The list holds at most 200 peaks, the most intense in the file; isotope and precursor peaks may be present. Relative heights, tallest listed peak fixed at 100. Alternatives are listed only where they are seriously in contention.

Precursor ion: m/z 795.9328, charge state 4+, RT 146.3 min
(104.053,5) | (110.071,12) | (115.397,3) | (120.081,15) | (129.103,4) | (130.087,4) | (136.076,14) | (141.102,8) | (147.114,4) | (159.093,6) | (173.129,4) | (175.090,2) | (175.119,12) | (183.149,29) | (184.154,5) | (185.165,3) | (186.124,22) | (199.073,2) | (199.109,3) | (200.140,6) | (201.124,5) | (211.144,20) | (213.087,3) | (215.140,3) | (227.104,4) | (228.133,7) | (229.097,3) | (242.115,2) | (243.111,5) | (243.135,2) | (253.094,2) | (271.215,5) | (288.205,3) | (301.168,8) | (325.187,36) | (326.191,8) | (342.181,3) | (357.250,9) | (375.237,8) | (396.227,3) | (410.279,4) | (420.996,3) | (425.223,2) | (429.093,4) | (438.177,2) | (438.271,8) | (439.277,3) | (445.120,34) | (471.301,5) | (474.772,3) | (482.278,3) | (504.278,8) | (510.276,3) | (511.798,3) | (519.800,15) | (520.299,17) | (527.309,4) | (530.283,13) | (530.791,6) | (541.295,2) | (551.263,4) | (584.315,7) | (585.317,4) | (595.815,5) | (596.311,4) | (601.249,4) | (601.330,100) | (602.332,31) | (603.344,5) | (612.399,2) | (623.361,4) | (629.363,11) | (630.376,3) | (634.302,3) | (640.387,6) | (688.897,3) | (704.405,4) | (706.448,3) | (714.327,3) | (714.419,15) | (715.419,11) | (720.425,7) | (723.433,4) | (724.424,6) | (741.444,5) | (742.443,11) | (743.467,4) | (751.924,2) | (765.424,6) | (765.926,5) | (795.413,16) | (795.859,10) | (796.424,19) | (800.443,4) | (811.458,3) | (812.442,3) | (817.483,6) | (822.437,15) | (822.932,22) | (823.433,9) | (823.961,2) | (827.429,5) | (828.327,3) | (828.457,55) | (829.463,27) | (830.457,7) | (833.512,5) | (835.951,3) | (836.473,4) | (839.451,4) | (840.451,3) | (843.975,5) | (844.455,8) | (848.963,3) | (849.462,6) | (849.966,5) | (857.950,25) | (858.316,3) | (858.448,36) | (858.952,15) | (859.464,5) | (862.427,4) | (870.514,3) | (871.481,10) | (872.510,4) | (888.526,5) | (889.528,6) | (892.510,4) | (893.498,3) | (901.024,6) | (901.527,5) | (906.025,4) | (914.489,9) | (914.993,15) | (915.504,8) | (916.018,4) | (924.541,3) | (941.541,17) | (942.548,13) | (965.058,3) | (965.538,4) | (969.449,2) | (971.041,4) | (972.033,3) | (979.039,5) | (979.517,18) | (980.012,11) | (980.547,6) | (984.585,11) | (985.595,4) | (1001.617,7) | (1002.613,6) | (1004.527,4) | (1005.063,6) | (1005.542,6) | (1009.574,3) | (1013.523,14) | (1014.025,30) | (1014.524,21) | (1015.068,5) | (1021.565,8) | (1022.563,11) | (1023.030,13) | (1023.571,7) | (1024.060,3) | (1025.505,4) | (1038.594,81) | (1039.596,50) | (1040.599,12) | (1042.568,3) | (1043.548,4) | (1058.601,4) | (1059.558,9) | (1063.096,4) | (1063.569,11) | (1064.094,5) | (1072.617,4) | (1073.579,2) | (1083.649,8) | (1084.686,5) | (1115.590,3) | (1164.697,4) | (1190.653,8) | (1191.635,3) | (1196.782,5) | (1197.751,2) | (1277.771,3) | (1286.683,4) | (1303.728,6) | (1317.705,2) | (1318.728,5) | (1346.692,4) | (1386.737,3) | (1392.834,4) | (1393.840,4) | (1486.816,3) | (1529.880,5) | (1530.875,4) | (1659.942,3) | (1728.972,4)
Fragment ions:
175.119: y1 +R
288.205: y2 +L
375.237: y3 +S
504.278: y4 +E
601.330: y5 +P
301.168: y5^2+
714.419: y6 +L
828.457: y7 +N
941.541: y8 +L
1038.594: y9 +P
519.800: y9^2+
186.124: b1 +(+57.02)-K
822.437: b13^2+
857.950: b14^2+ +A
914.489: b15^2+ +L
1021.565: y9-17
141.102: b2-18^2+
396.227: b3-17
1013.523: b17-18^2+
1014.025: b17-17^2+
271.215: a2
173.129: int SL-28
183.149: int PL-28
199.109: int PE-28
200.140: int LN-28
201.124: int SL
211.144: int PL
215.140: int LT
227.104: int PE
228.133: int LN
243.135: int LE
253.094: int DH
325.187: int PLN
438.271: int PLNL
110.071: imm(H)
120.081: imm(F)
136.076: imm(Y)
184.154: int PL-28 iso1
326.191: int PLN iso1
439.277: int PLNL iso1
520.299: y9^2+ iso1
602.332: y5 iso1
715.419: y6 iso1
822.932: b13^2+ iso1
823.433: b13^2+ iso2
829.463: y7 iso1
858.448: b14^2+ iso1
858.952: b14^2+ iso2
914.993: b15^2+ iso1
942.548: y8 iso1
1014.524: b17-17^2+ iso1
1039.596: y9 iso1
1040.599: y9 iso2
Possible identities:
  (+57.02)-KLNNLTFLYLDHNALESVPLNLPESLR, 0.55
  K(+57.02)LNNLTFLYLDHNALESVPLNLPESLR, 0.30
The site of the modification is ambiguous.
Precursor neutral mass: 3179.702 Da

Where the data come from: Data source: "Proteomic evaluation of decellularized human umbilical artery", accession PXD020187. The sample is from Homo sapiens. Digested with trypsin. MS/MS on LTQ, fragmentation by HCD.